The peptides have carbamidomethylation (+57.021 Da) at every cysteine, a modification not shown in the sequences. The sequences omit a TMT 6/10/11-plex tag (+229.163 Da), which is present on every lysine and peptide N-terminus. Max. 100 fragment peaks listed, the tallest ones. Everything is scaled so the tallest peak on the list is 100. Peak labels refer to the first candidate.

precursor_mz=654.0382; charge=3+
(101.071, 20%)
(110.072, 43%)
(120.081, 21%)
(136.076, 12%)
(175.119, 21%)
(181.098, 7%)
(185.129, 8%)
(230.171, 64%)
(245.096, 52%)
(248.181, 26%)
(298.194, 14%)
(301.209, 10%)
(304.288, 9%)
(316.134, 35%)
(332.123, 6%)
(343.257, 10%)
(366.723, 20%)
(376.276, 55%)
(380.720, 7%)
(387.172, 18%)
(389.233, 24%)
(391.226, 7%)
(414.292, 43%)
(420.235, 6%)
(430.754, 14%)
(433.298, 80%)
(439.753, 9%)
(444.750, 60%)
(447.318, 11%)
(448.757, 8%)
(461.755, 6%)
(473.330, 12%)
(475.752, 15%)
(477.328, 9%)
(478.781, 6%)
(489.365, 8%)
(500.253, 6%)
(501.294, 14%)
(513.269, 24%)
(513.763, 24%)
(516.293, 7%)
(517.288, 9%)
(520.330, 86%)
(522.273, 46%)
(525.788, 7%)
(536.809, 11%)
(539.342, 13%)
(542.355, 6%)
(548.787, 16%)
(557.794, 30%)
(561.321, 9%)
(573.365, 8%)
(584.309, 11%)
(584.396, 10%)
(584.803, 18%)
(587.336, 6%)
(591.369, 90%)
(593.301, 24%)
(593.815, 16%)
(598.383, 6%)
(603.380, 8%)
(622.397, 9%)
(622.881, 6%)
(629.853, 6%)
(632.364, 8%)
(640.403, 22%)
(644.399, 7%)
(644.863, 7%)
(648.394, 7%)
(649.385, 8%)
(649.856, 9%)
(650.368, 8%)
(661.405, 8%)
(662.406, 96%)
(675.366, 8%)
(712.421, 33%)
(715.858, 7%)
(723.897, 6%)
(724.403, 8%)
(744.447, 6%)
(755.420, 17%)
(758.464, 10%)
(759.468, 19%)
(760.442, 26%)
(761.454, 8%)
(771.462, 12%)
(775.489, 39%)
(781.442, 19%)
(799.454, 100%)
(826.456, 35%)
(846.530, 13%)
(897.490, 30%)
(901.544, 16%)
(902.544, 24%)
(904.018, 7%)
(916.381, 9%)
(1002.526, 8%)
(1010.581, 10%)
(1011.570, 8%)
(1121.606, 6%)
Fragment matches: 799.454: b6, 662.406: y5, 591.369: y4, 520.330: y3, 433.298: y2, 230.171: tag ion, 376.276: y1, 414.292: b2, 775.489: y6, 316.134: int(PM[Oxidation]A), 712.421: b5, 781.442: b6-H2O, 387.172: int(PM[Oxidation]AA), 846.530: y7, 771.462: a6, 758.464: y6-NH3, 301.209: b1, 644.399: y5-H2O, 500.253: int(PM[Oxidation]AAL), 598.383: b4
Candidates, best first: {"ALPSNSPM[Oxidation]AALAASGK": "near certain"}
PTMs: oxidation on M8 | Formula: C79[13C]8H148N20[15N]2O26S | Calculated monoisotopic mass: 1959.0865 Da | Mass error: +3.2 ppm | Backbone bonds with an ion: 12 of 15 | From protein: Vesicle-associated membrane protein-associated protein B (Vapb, Q9Z269) | Taxon: Rattus norvegicus

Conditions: Material from Rattus norvegicus was analysed. Conditions of this sample: material: adenohypophysis; multiplexed conditions: negative control and GnRH (gonadorelin) treated. The peptides come from proteins digested with trypsin. Fragmentation was carried out by HCD, with Q Exactive HF as the instrument.